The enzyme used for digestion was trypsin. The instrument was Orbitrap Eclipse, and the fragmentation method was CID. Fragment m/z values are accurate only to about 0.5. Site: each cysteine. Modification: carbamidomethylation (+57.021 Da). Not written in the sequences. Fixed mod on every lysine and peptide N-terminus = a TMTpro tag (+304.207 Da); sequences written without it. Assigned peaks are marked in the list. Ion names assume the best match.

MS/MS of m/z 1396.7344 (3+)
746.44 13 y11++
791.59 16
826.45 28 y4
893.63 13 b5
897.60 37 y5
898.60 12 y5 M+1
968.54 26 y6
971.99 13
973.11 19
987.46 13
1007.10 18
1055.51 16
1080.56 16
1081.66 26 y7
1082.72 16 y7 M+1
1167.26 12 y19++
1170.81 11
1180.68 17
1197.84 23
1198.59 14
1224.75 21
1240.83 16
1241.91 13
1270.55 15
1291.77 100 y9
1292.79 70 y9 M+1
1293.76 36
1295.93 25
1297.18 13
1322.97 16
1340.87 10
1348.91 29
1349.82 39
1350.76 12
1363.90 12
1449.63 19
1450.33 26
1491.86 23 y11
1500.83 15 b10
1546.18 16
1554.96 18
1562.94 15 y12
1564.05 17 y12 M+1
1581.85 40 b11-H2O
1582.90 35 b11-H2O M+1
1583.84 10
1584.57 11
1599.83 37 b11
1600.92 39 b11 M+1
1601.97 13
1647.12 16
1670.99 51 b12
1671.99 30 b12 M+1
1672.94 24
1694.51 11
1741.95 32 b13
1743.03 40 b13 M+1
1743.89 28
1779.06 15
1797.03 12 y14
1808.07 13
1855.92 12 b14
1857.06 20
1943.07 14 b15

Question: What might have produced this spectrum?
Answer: TVFIQEFTETVAANSSFSQSFAVTPILAASCQK (high)

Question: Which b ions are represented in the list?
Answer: b5, b10, b11, b12, b13, b14 and b15.